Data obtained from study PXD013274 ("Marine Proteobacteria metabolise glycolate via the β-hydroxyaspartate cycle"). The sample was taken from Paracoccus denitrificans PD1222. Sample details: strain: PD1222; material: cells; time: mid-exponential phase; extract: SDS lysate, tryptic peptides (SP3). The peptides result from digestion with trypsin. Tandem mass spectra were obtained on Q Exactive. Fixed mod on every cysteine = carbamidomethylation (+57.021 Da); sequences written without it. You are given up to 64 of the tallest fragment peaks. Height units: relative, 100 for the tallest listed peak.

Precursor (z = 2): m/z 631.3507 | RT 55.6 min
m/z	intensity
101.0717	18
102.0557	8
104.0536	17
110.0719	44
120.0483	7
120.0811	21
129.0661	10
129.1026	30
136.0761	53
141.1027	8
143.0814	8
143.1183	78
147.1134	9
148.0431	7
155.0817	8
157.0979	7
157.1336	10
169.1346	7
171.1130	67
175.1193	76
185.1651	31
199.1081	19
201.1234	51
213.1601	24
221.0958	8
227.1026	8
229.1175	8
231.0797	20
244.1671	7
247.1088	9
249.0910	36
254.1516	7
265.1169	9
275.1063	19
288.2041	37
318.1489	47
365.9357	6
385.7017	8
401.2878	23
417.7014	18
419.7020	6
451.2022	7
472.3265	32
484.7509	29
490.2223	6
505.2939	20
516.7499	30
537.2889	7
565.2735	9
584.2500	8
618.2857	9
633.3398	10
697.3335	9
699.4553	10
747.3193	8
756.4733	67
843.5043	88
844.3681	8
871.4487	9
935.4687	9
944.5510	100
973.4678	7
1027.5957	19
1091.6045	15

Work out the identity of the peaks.
104.0536 imm M; 143.1183 a2; 171.1130 b2; 175.1193 y1; 221.0958 int(M(ox)T-CO); 231.0797 int(M(ox)T-H2O); 249.0910 int(M(ox)T); 254.1516 b3-CH4SO; 288.2041 y2; 318.1489 b3; 401.2878 y3; 472.3265 y4; 537.2889 y10-H2O²⁺; 699.4553 y6; 756.4733 y7; 843.5043 y8; 944.5510 y9; 1027.5957 y10-CH4SO

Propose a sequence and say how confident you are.
AVM(ox)TSGNLAILR (prob. 0.99)